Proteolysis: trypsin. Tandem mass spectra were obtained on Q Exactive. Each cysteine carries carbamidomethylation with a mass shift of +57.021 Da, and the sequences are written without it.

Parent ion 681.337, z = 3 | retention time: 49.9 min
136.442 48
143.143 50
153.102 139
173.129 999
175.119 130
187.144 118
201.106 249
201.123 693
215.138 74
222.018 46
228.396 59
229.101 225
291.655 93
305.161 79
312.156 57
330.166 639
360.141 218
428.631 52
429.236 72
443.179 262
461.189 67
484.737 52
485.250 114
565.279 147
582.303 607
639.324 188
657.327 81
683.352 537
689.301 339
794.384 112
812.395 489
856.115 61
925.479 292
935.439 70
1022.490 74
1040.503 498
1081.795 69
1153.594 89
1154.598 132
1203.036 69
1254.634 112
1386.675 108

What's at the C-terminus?
Arginine (R).

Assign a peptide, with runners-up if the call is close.
1. TVEVPMMTLDLETPYFR (prob. 0.99)

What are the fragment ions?
| m/z | ion |
|---|---|
| 175.119 | y1 |
| 485.250 | y3 |
| 582.303 | y4 |
| 291.655 | y4^2+ |
| 683.352 | y5 |
| 812.395 | y6 |
| 925.479 | y7 |
| 1040.503 | y8 |
| 1153.594 | y9 |
| 1254.634 | y10 |
| 201.123 | b2 |
| 330.166 | b3 |
| 429.236 | b4 |
| 657.327 | b6 |
| 305.161 | y2-NH3 |
| 565.279 | y4-NH3 |
| 794.384 | y6-H2O |
| 1022.490 | y8-H2O |
| 312.156 | b3-H2O |
| 639.324 | b6-H2O |
| 173.129 | a2 |
| 187.144 | int TL-CO |
| 201.106 | int PM-CO |
| 215.138 | int TL |
| 229.101 | int PM |
| 360.141 | int PMM |
| 461.189 | int PMMT |
| 689.301 | int PMMTLD |

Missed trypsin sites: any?
Count: 0.

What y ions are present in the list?
y1, y3, y4, y5, y6, y7, y8, y9 and y10.

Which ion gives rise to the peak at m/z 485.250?
The annotation at m/z 485.250 is y3, which stands for the last 3 residues (YFR), charge 1+.